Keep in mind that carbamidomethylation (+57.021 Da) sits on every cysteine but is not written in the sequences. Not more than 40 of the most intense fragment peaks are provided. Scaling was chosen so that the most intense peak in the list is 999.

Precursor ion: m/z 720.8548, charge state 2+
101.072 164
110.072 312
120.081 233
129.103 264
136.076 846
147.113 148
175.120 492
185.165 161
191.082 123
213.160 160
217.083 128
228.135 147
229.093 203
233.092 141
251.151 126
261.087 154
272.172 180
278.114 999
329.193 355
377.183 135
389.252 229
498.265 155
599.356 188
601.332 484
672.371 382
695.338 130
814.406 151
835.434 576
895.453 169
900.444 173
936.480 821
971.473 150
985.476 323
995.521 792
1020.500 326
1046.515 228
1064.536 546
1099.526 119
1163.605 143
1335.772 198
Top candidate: YNVQTYAPDTLR (90%)
Share of listed intensity explained: 53% | Organism: Streptomyces rimosus | Observed mass: 1439.695 Da | Termini: one end was not made by the enzyme | Residues whose order the peaks leave open: Y1-N2, P8-D9, T10-L11
Fragment matches:
101.072	Q immonium
136.076	Y immonium
175.120	y1
217.083	DT internal
228.135	VQ internal
261.087	b2-NH3
278.114	b2
377.183	b3
389.252	y3
601.332	y5
672.371	y6
835.434	y7
936.480	y8
1064.536	y9
1163.605	y10

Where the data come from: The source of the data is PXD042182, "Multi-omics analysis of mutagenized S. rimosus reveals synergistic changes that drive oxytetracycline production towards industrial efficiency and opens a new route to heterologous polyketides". Organism of origin: Streptomyces rimosus subsp. rimosus. Sample conditions: material: cells. Digest: trypsin. Instrument used: Q Exactive HF. Fragments with a clear isotope pattern were recalculated as singly charged ions.